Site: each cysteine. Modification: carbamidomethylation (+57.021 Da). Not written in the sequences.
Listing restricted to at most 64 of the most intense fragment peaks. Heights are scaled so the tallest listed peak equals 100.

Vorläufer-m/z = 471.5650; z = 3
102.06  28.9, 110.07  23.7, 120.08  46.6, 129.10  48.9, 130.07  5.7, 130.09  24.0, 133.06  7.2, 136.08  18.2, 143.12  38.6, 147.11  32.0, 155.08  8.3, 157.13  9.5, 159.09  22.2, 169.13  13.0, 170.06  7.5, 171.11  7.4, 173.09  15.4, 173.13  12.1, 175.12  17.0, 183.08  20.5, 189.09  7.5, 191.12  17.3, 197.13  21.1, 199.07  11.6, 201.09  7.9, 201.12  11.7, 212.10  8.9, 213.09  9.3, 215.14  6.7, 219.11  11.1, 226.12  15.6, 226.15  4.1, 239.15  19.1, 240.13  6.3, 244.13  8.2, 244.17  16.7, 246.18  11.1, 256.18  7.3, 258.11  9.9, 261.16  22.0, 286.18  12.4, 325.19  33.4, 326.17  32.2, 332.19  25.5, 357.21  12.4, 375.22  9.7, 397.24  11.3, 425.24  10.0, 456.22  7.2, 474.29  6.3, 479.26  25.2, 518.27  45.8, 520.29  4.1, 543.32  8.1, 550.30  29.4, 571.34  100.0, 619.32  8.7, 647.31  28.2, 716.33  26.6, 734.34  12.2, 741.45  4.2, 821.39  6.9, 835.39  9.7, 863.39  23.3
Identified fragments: 147.11 [y1], 261.16 [y2], 332.19 [y3], 479.26 [y4], 240.13 [y4 2+], 550.30 [y5], 256.18 [b2], 518.27 [b4], 647.31 [b5], 734.34 [b6], 863.39 [b7], 129.10 [y1-H2O], 130.09 [y1-NH3], 244.13 [y2-NH3], 239.15 [b2-NH3], 120.08 [b2-NH3 2+], 716.33 [b6-H2O], 619.32 [a5], 835.39 [a7], 102.06 [immonium E]
Peptide: VRFDESEAFANK 99%
Mods: none | Formula: C62H93N17O21 | Monoisotopic mass: 1411.6732 Da | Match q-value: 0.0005 | Observed mass: 1411.673 Da

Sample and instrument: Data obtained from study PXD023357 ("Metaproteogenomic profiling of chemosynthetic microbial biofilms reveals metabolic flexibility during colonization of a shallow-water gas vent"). Experimental condition: organism: microbial mat metagenome (Epsilon- and Gammaproteobacteria); material: filamentous microbial biofilm; setting: shallow-water marine gas vent, about 3 m depth; extract: total protein, Laemmli buffer and urea, in-gel trypsin digest; method: label-free nanoLC-MS/MS, C18, Q Exactive HF, data-dependent acquisition. Enzymatic digestion was performed using trypsin.